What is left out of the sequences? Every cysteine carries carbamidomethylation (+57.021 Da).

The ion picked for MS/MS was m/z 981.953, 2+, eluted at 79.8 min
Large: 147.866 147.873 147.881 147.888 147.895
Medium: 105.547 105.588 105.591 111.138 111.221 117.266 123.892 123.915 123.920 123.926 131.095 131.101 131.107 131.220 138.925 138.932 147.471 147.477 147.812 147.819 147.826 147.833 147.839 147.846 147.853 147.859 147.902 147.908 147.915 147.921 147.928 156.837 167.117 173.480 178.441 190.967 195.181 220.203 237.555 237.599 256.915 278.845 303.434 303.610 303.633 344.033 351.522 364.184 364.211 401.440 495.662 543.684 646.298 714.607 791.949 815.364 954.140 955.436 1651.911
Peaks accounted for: 646.298 is y6, 955.436 is y9 +PPD
Leading candidate: DAAAAANLFYPPDPAGMDR 60%
Observed mass: 1961.891 Da

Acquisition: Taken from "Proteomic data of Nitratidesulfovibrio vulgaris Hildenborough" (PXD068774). Source species: Nitratidesulfovibrio vulgaris str. Hildenborough. Sample conditions: strain: Hildenborough DSM 644; material: whole cell pellet; treatment: no sulfamethoxazole; dose: 0 µM; medium: hydrogen, acetate, sulfate; time: day 31, late stationary phase; extract: tryptic digest of crude extract. Enzymatic digestion was performed using trypsin. Instrument = Orbitrap Fusion; fragmentation = HCD.